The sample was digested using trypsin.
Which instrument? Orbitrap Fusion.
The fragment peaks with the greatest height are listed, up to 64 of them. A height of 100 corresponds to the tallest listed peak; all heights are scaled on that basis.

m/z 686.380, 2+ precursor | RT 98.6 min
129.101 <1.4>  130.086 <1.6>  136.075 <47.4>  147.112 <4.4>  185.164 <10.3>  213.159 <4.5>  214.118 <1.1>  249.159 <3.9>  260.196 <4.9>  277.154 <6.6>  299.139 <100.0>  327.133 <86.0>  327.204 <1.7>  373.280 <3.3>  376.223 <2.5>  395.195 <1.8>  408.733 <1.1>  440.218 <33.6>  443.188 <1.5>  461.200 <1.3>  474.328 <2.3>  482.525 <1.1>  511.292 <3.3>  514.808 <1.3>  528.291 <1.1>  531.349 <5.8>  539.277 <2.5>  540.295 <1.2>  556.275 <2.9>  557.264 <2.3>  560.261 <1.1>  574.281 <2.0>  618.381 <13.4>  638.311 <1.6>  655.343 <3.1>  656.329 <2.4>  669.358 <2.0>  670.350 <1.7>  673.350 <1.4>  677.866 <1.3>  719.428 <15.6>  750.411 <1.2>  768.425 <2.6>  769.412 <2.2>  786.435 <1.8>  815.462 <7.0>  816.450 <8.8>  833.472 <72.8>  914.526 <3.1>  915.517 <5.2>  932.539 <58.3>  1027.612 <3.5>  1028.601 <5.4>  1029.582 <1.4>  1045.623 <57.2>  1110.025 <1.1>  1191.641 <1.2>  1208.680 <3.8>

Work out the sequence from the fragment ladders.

The precursor is at m/z 686.380, its charge is 2+, and its neutral mass is 1370.745 Da.

y series read C-terminus first; origin at water plus a proton (19.018):
y1 147.112: +128.094 = K
y2 260.196: +113.084 = L/I
y3 373.280: +113.084 = L/I
y4 474.328: +101.048 = T
y5 531.349: +57.021 = G
y6 618.381: +87.032 = S
y7 719.428: +101.047 = T
y8 833.472: +114.044 = N
y9 932.539: +99.067 = V
y10 1045.623: +113.084 = L/I
y11 1208.680: +163.057 = Y
Final y -> MH+: 163.07 = Y

b ions in order from the N-terminus, measured from a proton (1.007):
b2 327.133: +326.126 = tentatively Y + Y
b3 440.218: +113.085 = L/I

Result: YYLVNTSGTILK, 1370.745 Da (calculated). Caveat: nothing in these steps tells L from I.

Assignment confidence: 0.99
Assignments:
- y1, 147.112
- y2, 260.196
- y3, 373.280
- y4, 474.328
- y5, 531.349
- y6, 618.381
- y7, 719.428
- y8, 833.472
- y9, 932.539
- y10, 1045.623
- y11, 1208.680
- b2, 327.133
- b3, 440.218
- y1-18, 129.101
- y1-17, 130.086
- y8-18, 815.462
- y8-17, 816.450
- y9-18, 914.526
- y9-17, 915.517
- y10-18, 1027.612
- y10-17, 1028.601
- a2, 299.139
- p-17^2, 677.866
- int. LV-28, 185.164
- int. LV, 213.159
- int. VN, 214.118
- int. YL-28, 249.159
- int. YL, 277.154
- int. LVN, 327.204
- int. YLV, 376.223
- imm. Y, 136.075